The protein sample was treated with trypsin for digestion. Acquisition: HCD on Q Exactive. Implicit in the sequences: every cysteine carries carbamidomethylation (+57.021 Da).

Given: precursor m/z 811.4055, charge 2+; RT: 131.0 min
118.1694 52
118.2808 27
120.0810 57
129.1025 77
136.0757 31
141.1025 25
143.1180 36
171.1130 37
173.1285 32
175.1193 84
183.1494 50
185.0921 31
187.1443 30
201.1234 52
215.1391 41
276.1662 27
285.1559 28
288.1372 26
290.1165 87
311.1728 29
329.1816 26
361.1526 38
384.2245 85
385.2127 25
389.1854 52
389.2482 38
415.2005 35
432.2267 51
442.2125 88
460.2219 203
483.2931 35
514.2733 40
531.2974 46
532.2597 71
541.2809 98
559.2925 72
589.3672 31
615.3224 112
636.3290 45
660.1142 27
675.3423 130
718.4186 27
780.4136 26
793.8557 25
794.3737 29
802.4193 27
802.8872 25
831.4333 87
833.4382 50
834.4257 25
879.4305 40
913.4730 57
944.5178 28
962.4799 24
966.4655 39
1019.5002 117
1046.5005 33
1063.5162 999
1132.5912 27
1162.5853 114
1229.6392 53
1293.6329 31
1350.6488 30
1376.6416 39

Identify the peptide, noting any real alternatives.
VATGMVPSGWSATTTR (confident)

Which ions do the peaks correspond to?
y1 (175.1193), y2 (276.1662), y6 (636.3290), y8 (879.4305), y9 (966.4655), y10 (1063.5162), y10^2+ (532.2597), y11 (1162.5853), y12 (1293.6329), y13 (1350.6488), b2 (171.1130), b4 (329.1816), b5 (460.2219), b6 (559.2925), y10-NH3 (1046.5005), b4-H2O (311.1728), b5-H2O (442.2125), b6-H2O (541.2809), a2 (143.1180), a5 (432.2267), a6 (531.2974), precursor-NH3^2+ (802.8872), internal PS (185.0921), internal GMV (288.1372), internal TGM (290.1165), internal ATGM (361.1526), internal TGMV (389.1854), internal MVPS (415.2005)

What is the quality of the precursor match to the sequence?
+2.1 ppm, based on a calculated m/z of 811.4038.